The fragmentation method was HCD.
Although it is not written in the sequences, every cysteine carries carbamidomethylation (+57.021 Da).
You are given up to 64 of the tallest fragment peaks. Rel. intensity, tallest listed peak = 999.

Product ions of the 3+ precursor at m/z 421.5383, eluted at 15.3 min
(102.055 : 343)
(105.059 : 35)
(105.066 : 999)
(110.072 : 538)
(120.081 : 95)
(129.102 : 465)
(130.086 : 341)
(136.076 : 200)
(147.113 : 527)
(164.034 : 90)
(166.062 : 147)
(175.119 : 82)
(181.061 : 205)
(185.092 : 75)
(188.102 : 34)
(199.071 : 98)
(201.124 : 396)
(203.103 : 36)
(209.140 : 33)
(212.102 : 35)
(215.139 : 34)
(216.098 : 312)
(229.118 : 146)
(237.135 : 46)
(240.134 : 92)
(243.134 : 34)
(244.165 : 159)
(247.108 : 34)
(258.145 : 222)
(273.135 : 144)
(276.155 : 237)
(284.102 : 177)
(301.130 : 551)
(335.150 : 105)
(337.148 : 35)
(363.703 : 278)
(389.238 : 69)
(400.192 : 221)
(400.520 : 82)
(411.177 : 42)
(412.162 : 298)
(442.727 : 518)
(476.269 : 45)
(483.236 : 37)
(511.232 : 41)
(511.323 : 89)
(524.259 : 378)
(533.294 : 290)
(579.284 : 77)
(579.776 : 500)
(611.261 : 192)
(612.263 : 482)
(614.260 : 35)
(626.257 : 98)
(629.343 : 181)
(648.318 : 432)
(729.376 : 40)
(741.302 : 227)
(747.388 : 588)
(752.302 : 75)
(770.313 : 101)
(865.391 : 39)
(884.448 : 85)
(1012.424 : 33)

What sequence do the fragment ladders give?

The precursor sits at m/z 421.5383 with charge 3+, so the neutral mass is 1261.593 Da.

Take water plus a proton (19.018) as the start and read the y series from the C-terminus:
y1 147.113: +128.095 = K
y2 276.155: +129.042 = E
y3 389.238: +113.083 = L/I
y4 476.269: +87.031 = S
y5 533.294: +57.025 = G
y6 648.318: +115.024 = D
y7 747.388: +99.070 = V
y8 884.448: +137.060 = H
Last y -> MH+ (whole peptide): 378.15 = an unassigned stretch

From these steps alone: [378.15 Da]HVDGSLEK. L stands for leucine or isoleucine, which have the same mass.

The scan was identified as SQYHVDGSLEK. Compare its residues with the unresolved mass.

378.15 = SQY (calculated 378.154)
Peptide mass: 1261.594 Da (calculated).

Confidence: 99%
Annotation: y7 747.39, YH internal 301.13, immonium H 110.07, y1 147.11, y8++ 442.73, y10-NH3++ 579.78, y1-H2O 129.10, y6 648.32, SL internal 201.12, y9++ 524.26, immonium E 102.06, y1-NH3 130.09, b2 216.10, y5 533.29, y2 276.16, y2-H2O 258.15, immonium Y 136.08, YH-CO internal 273.14, b7-NH3 770.31, b2-NH3 199.07, y8 884.45, y10-H2O++ 579.28, y3 389.24, HV internal 237.14, y4 476.27, y7-H2O 729.38, a2 188.10, LE internal 243.13, LE-CO internal 215.14, HV-CO internal 209.14